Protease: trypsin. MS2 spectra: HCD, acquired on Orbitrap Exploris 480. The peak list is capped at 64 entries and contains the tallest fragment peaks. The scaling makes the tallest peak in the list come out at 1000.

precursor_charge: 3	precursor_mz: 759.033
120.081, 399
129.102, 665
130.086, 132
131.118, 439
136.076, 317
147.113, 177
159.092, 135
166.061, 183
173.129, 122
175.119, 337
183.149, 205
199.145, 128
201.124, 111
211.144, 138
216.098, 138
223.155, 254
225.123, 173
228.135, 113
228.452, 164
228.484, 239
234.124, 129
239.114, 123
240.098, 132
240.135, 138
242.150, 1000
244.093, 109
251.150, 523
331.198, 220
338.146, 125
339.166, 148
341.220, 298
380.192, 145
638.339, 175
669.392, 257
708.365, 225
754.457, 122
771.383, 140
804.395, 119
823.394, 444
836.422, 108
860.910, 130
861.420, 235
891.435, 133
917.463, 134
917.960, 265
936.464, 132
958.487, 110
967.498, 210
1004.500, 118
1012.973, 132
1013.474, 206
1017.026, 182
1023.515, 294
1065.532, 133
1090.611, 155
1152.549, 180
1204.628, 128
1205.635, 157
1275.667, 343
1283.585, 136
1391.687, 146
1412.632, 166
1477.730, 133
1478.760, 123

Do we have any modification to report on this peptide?
No modifications to list.

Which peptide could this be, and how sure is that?
LHEAHFKEMESIDQYIER
Est. probability: 0.99

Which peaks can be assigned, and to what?
b2 (251.150) | y6 (823.394) | imm F (120.081) | y1 (175.119) | imm Y (136.076) | y8 (1023.515) | a2 (223.155) | y5 (708.365) | y16^2+ iso1 (1013.474) | y9 (1152.549) | y11 (1412.632) | b3 (380.192) | y10 (1283.585) | y16^2+ (1012.973) | y7 (936.464) | int. HEA (338.146)
Likely co-fragmented peptide: LQVVLNESNADTYAGRPLPSK (3+), giving y1 (147.113) | b2 (242.150) | y3 (331.198) | b3 (341.220) | y7 (754.457) | y11 (1204.628) | y12 (1275.667)